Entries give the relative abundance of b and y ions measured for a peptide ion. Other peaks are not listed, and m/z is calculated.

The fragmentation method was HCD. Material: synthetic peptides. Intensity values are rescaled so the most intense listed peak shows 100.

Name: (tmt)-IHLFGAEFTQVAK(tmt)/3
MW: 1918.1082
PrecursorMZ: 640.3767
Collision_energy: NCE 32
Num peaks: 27
224.160 1 y2 2+
240.660 2 b2 2+
297.202 7 b3 2+
343.254 6 b1
370.736 7 b4 2+
376.276 28 y1
399.247 31 b5 2+
434.766 25 b6 2+
447.313 100 y2
480.313 24 b2
499.287 67 b7 2+
546.381 54 y3
572.821 19 b8 2+
593.397 20 b3
623.345 11 b9 2+
674.440 24 y4
687.374 7 b10 2+
736.909 1 b11 2+
740.466 13 b4
775.488 17 y5
797.487 7 b5
868.524 12 b6
922.556 5 y6
997.567 19 b7
1051.599 2 y7
1144.635 5 b8
1245.683 2 b9

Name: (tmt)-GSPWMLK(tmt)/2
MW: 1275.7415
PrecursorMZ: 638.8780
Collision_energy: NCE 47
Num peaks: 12
287.192 81 b1
374.224 100 b2
376.276 77 y1
471.276 6 b3
489.360 39 y2
620.400 24 y3
657.356 40 b4
788.396 16 b5
806.480 7 y4
901.480 3 b6
903.532 9 y5
990.564 2 y6

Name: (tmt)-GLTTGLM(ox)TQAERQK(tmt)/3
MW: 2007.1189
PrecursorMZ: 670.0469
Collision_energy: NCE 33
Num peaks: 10
287.192 20 b1
330.721 100 y3 2+
376.276 60 y1
400.276 40 b2
494.790 40 y6 2+
501.323 20 b3
504.334 40 y2
545.314 40 y7 2+
659.393 60 b5
772.477 80 b6

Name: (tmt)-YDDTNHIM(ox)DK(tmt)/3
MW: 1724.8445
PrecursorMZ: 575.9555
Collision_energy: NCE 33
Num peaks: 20
319.673 4 y3 2+
376.215 10 y4 2+
376.276 28 y1
393.234 2 b1
444.744 19 y5 2+
488.222 100 b6 2+
491.303 29 y2
501.766 2 y6 2+
508.260 9 b2
544.764 25 b7 2+
552.289 14 y7 2+
609.803 5 y8 2+
618.282 9 b8 2+
623.287 30 b3
638.338 54 y3
675.795 4 b9 2+
724.335 7 b4
751.422 17 y4
838.378 75 b5
975.437 15 b6

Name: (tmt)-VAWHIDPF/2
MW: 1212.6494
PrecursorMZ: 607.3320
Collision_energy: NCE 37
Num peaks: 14
166.086 5 y1
263.139 100 y2
329.239 14 b1
362.211 73 b4 2+
378.166 18 y3
400.276 43 b2
418.753 6 b5 2+
476.266 88 b6 2+
524.792 1 b7 2+
586.355 62 b3
628.309 1 y5
723.414 56 b4
836.498 9 b5
951.525 26 b6

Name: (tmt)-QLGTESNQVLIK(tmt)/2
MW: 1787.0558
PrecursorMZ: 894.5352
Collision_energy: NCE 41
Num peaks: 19
358.229 100 b1
376.276 64 y1
471.313 31 b2
472.311 3 y6 2+
489.360 32 y2
528.334 23 b3
602.444 28 y3
629.382 19 b4
701.512 10 y4
758.425 27 b5
829.571 3 y5
845.457 13 b6
943.614 2 y6
959.500 20 b7
1030.646 3 y7
1087.558 24 b8
1186.627 8 b9
1299.711 4 b10
1317.758 1 y10

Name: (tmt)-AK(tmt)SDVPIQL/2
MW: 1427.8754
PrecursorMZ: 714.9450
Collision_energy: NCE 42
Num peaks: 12
132.102 2 y1
260.160 3 y2
301.207 2 b1
373.245 2 y3
430.766 100 b4 2+
480.300 18 b5 2+
528.826 15 b6 2+
585.368 3 b7 2+
658.465 2 b2
860.524 25 b4
959.593 5 b5
1056.645 1 b6

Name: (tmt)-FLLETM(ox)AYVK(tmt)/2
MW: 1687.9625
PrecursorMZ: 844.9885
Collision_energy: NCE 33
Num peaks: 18
376.276 100 y1
377.239 85 b1
475.344 43 y2
490.323 85 b2
603.407 71 b3
638.407 34 y3
709.445 35 y4
732.449 70 b4
833.497 36 b5
856.480 8 y5
957.528 18 y6
980.532 11 b6
1051.570 13 b7
1086.570 14 y7
1199.654 11 y8
1214.633 11 b8
1312.738 7 y9
1313.701 10 b9

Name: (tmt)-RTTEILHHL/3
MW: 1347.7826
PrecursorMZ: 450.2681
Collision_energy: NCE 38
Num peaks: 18
132.102 4 y1
193.639 3 b1 2+
244.163 2 b2 2+
260.156 1 y4 2+
269.161 75 y2
294.687 2 b3 2+
359.208 79 b4 2+
386.271 5 b1
406.220 7 y3
415.750 61 b5 2+
472.292 100 b6 2+
540.822 48 b7 2+
588.367 2 b3
632.388 2 y5
717.409 36 b4
830.493 44 b5
943.577 76 b6
1080.636 3 b7